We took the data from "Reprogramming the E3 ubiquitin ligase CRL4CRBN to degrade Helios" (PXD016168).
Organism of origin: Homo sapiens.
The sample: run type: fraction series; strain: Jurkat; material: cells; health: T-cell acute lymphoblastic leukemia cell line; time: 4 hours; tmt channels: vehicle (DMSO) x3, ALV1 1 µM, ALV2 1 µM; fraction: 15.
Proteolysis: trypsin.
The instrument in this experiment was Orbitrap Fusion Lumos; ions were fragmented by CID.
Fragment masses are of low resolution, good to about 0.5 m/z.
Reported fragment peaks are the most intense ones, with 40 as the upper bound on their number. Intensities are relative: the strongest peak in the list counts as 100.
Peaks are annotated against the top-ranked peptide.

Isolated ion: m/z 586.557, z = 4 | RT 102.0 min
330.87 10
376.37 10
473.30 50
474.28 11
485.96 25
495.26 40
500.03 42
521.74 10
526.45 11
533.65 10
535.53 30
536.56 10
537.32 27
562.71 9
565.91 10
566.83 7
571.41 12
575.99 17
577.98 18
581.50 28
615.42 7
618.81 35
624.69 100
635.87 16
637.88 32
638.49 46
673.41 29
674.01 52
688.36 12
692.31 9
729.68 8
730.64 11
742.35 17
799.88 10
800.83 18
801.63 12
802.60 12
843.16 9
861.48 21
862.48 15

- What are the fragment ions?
  581.50 (y6++), 637.88 (y7++ +I), 673.41 (y8++ +A), 742.35 (y9++ +H), 495.26 (y9+++), 799.88 (y10++ +D), 843.16 (y11++ +S), 624.69 (y12+++ +W), 473.30 (b2 +(tmt)-QD), 861.48 (b5 +WSD), 500.03 (b6++ +H), 535.53 (b7++ +A), 526.45 (b7-H2O++), 474.28 (b2 iso1), 862.48 (b5 iso1)

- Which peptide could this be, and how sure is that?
  * (tmt)-QDWSDHAIWWEQK(tmt)R 99%

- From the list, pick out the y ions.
  y6, y7, y8, y9, y10, y11 and y12.

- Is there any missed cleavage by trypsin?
  1; cleavage was missed after K13.